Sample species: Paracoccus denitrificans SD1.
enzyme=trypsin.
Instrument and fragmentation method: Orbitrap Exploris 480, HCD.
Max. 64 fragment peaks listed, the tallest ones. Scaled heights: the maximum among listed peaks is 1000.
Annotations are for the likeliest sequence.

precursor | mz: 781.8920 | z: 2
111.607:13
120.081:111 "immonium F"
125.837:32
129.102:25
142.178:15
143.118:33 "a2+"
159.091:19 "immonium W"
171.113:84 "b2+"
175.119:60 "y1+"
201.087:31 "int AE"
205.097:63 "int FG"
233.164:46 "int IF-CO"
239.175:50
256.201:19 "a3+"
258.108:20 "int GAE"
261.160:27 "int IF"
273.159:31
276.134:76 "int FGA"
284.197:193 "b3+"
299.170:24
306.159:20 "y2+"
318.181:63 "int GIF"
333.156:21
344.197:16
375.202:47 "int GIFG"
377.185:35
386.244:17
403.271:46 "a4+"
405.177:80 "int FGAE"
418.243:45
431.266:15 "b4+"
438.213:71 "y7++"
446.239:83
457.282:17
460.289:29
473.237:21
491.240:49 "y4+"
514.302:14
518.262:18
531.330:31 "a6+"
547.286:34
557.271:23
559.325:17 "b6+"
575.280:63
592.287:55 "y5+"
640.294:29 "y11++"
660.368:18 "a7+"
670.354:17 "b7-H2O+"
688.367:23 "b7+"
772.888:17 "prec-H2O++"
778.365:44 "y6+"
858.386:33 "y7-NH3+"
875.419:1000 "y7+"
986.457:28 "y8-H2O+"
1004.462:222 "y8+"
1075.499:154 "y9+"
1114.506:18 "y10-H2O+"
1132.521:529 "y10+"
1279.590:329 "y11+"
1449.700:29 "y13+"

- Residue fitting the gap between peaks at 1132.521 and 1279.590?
  The interval measures 147.069 and matches phenylalanine (F), residue mass 147.068.

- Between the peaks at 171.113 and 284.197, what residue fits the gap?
  The match is leucine or isoleucine (L/I): gap 113.084, residue mass 113.084.

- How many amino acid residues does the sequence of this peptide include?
  It has 14 residues.

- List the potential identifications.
  IGIFGAEPWTNAMR
ID confidence: 0.99

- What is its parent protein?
  Phenylacetate-coenzyme A ligase (Pden_4801, A1BBG8), residues 213 to 226.

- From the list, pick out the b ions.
  b2, b3, b4, b6 and b7.

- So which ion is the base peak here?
  The ion y7+ gives the peak at m/z 875.419; it corresponds to the last 7 residues (PWTNAMR), charge 1+.

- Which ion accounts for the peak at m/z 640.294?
  The ion at m/z 640.294 is y11++, corresponding to the last 11 residues (FGAEPWTNAMR), charge 2+.